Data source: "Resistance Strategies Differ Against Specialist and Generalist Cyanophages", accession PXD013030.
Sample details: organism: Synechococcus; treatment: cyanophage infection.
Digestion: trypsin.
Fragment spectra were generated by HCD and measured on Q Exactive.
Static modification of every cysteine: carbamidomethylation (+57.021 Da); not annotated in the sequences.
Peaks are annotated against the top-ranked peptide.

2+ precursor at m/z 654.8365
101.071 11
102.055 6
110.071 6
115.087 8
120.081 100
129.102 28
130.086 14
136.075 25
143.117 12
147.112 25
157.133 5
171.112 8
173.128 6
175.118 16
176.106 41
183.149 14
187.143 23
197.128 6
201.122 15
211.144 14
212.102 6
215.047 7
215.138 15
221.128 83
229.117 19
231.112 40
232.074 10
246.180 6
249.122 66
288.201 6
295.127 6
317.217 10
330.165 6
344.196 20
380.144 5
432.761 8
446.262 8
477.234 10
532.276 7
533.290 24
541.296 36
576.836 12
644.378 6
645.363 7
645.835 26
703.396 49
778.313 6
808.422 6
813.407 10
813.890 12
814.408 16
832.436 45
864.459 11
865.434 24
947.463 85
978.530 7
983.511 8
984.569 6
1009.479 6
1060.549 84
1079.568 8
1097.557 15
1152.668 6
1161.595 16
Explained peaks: 147.11: y1, 246.18: y2, 317.22: y3, 446.26: y4, 533.29: y5, 703.40: y7, 832.44: y8, 947.46: y9, 1060.55: y10, 1161.60: y11, 249.12: b2, 477.23: b4, 129.10: y1-18, 130.09: y1-17, 231.11: b2-18, 344.20: b3-18, 221.13: a2, 645.84: prec-18(2+), 143.12: internal GL-28, 171.11: internal GL, 173.13: internal LS-28, 187.14: internal TL-28, 197.13: internal TL-18, 201.12: internal LS, 215.14: internal TL, 229.12: internal LD, 330.17: internal TLD, 102.06: imm. E, 120.08: imm. F
Putative peptide: FTLDEGLSEAVK
Estimated probability: 0.99
Other candidates: none close
Modifications: none | Molecular formula: C58H93N13O21 | Theoretical neutral mass: 1307.6609 Da | Mass error: -1.9 ppm | Bond coverage: 10 of 11 | Residues the ladder does not order: G6-L7